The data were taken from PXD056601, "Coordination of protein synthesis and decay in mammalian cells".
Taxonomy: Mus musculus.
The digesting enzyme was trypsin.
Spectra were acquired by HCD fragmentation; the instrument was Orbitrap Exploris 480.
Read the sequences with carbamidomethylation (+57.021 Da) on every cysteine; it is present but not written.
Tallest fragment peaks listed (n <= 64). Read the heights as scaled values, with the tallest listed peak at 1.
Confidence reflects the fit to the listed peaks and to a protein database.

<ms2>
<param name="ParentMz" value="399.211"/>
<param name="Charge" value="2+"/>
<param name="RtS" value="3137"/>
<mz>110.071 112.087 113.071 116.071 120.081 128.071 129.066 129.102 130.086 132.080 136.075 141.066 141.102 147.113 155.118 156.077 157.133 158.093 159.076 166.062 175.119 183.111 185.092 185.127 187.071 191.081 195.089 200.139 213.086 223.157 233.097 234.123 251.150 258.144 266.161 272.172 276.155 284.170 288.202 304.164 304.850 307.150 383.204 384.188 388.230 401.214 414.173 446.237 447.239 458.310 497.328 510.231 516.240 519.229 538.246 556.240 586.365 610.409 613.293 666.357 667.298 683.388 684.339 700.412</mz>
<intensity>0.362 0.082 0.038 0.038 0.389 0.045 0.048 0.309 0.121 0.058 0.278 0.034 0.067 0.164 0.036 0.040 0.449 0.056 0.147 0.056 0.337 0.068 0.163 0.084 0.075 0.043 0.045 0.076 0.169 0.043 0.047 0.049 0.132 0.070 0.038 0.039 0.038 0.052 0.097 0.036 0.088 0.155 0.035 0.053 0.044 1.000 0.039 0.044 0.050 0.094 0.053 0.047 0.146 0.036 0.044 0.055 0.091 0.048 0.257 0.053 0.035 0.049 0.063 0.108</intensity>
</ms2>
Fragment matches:
175.119  y1
304.164  y2
401.214  y3
516.240  y4
613.293  y5
307.150  y5^2
185.127  b2
158.093  y1-17
383.204  y3-18
384.188  y3-17
157.133  a2
112.087  Imm-R-17
Likeliest peptide: ALPDPER (good, 95%)
Modifications: none
Theoretical neutral mass: 796.4079 Da
Intensity explained: 37%
Bonds covered: 5 of 6
Protein match: Processing of 1, ribonuclease P/MRP family, (S. cerevisiae) (Pop1, Q8K205)
Position in protein: 523-529
Measured neutral mass: 796.407 Da
Residues whose order the peaks leave open: A1-L2